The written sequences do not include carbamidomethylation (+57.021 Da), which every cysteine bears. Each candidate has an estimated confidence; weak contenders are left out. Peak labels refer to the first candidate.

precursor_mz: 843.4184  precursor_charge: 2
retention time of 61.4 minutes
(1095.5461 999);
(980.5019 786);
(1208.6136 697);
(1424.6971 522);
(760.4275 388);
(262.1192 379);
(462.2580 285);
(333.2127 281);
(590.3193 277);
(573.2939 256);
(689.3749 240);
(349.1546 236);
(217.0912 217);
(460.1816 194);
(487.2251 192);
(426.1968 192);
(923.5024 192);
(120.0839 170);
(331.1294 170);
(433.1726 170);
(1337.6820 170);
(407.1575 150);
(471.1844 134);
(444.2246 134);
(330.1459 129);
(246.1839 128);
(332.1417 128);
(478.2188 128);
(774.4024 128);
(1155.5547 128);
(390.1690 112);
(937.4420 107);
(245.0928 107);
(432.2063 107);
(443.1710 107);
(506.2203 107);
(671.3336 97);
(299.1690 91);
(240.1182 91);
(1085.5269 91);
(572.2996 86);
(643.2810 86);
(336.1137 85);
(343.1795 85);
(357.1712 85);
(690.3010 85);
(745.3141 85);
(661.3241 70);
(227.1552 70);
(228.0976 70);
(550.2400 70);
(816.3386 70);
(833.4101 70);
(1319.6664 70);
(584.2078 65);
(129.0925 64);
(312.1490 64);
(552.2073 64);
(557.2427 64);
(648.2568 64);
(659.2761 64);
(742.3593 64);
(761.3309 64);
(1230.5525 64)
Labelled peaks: y2 +VK (246.1839), y3 +S (333.2127), y4 +E (462.2580), y5 +Q (590.3193), y6 +V (689.3749), y7 +A (760.4275), y9 +GY (980.5019), y10 +D (1095.5461), y11 +I (1208.6136), y12 +E (1337.6820), y13 +S (1424.6971), b2 +FN (262.1192), b3 +S (349.1546), y5-H2O (572.2996), y5-NH3 (573.2939), y12-H2O (1319.6664), b2-NH3 (245.0928), b4-H2O (460.1816), b7-H2O (745.3141), int(DGYA) (407.1575)
Sequence: FNSEIDGYAVQESVK
Estimated probability: 99%
Modified residues: none
Calculated mass: 1684.7944 Da
Precursor mass error: +16.5 ppm
Matched intensity: 58%
Precursor neutral mass: 1684.822 Da
Order not fixed by the main ion series: F1-N2, G7-Y8, V14-K15

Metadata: This sample is of Arabidopsis thaliana origin. Peptides were produced with trypsin as the protease. Run on TripleTOF 5600.